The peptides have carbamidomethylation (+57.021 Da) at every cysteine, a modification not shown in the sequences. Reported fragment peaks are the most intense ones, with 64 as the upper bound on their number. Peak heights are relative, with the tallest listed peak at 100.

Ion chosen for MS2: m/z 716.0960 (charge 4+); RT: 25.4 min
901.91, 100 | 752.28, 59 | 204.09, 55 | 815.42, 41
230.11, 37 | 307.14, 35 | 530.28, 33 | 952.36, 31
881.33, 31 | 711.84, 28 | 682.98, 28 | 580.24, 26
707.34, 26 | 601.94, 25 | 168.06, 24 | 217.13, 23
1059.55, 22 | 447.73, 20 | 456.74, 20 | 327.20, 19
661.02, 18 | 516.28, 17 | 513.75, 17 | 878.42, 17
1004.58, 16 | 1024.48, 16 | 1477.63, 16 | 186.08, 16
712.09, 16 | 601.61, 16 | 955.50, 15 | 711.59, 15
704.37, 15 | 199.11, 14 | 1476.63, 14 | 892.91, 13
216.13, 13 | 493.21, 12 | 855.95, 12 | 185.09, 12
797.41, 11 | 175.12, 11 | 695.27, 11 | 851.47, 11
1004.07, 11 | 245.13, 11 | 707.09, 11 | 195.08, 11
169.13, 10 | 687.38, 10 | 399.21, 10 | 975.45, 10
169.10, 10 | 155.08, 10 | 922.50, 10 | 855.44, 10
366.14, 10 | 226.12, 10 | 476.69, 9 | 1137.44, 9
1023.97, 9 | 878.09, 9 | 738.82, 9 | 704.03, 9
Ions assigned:
185.09	int SP
199.11	int PT
216.13	int SK
217.13	int PF-CO
230.11	b2
245.13	int PF
307.14	y2
327.20	int PTK
399.21	b8-H2O++
447.73	b9-H2O++
456.74	b9++
476.69	y9++
493.21	y4
530.28	b10++
580.24	y5
601.61	y17+++
601.94	y17+++ isotope
661.02	b19+++
682.98	y19+++
695.27	y6
704.03	b20+++
704.37	b20+++ isotope
711.59	prec-H2O++++
711.84	prec-NH3++++
712.09	prec-NH3++++ isotope
738.82	y14++
752.28	y7
797.41	b8-H2O
815.42	b8
878.09	y25+++
878.42	y25+++ isotope
881.33	y8
892.91	y17-H2O++
901.91	y17++
952.36	y9
955.50	b18++
975.45	y18++
1023.97	y19++
1024.48	y19++ isotope
1059.55	b10
1137.44	y11
1476.63	y14
1477.63	y14 isotope
Sequences that fit:
#1 TQSKPVSSPFPTKPLEGQAEGDSGECK - almost certain
Modifications: only the fixed ones | Chemical formula: C121H193N33O45S | Monoisotopic mass: 2860.3549 Da | Precursor mass error: -0.0 ppm | Cleavages seen: 13 of 26 | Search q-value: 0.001 | Termini: one end was not made by the enzyme

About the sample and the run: Protease used: trypsin. Peptides were fragmented with HCD.